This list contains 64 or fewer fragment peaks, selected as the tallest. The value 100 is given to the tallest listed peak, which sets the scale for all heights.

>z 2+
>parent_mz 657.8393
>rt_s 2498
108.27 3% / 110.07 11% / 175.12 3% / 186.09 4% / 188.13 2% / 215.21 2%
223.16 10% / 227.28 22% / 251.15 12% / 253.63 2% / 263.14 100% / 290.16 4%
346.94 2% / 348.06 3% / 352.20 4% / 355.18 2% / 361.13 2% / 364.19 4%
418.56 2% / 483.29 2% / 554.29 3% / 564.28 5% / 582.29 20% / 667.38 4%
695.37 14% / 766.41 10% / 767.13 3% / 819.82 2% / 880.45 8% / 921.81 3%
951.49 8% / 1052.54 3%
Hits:
- HITTEIANATPF (prob. 99%)
Modified residues: none | Monoisotopic mass: 1313.6616 Da | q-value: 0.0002 | Measured neutral mass: 1313.664 Da | Order not shown by the fragments: H1-I2, T4-E5, P11-F12
Matched peaks: 263.14 y2; 364.19 y3; 251.15 b2; 352.20 b3; 582.29 b5; 695.37 b6; 766.41 b7; 880.45 b8; 951.49 b9; 1052.54 b10; 564.28 b5-H2O; 223.16 a2; 554.29 a5; 667.38 a6; 186.09 AN internal; 110.07 H immonium

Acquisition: The digest was prepared with trypsin. Fragmentation mode: HCD.